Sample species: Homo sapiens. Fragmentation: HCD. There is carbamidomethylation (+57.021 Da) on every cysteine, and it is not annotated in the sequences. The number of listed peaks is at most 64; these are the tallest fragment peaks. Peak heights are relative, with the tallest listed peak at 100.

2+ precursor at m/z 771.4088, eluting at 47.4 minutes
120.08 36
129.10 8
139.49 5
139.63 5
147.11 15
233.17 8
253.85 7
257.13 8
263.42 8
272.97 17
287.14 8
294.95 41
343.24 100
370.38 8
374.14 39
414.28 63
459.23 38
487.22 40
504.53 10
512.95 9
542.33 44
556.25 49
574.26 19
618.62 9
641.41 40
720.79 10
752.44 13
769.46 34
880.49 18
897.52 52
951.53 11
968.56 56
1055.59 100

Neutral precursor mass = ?
Result 1540.803 Da; calc: (m/z − 1.00728) × 2.

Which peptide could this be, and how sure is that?
[-17.0265]-QDFLSAQQVQAPVK
P(correct): 99%

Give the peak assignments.
343.24,y3
1055.59,y10
414.28,y4
968.56,y9
897.52,y8
556.25,b5-H2O
542.33,y5
641.41,y6
487.22,b4
374.14,b3
459.23,a4
120.08,immonium F
769.46,y7
574.26,b5
147.11,y1
752.44,y7-NH3
951.53,y9-NH3
257.13,int(QQ)
129.10,y1-H2O

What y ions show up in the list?
y1, y3, y4, y5, y6, y7, y8, y9 and y10.

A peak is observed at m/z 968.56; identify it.
Ion y9 is the peak at m/z 968.56: the last 9 residues (AQQVQAPVK), charge 1+.

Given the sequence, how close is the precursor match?
The expected m/z is 771.4016, making the error +9.4 ppm.

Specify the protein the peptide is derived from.
Protein-arginine deiminase type-4 (PADI4, Q9UM07), residues 448 to 461.